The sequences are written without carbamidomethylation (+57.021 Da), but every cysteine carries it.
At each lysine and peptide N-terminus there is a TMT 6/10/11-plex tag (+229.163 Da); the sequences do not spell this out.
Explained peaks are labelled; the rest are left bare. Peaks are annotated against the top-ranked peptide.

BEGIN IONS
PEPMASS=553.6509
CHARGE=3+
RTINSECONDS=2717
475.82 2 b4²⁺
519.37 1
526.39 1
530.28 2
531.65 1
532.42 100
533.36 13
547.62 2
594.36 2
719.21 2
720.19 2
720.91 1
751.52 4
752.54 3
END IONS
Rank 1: SKFEDM(ox)AK, fairly high, 90%
Chemical formula: C65[13C]12H126N13[15N]3O21S | Matched intensity: 2% | Backbone bonds with an ion: 1 of 7 | Protein's organism: Homo sapiens | Measured neutral mass: 1657.931 Da | Order taken from the database: S1-E4, D5-K8

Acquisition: Source organism: Homo sapiens. Sample conditions: strain: SH-SY5Y; material: cell lysate; extract: streptavidin enrichment of probe-labelled proteins. Protein cleavage by trypsin. Run on Orbitrap Fusion Lumos, fragmented with CID. Fragments were measured at unit resolution, so match them within 0.5 m/z.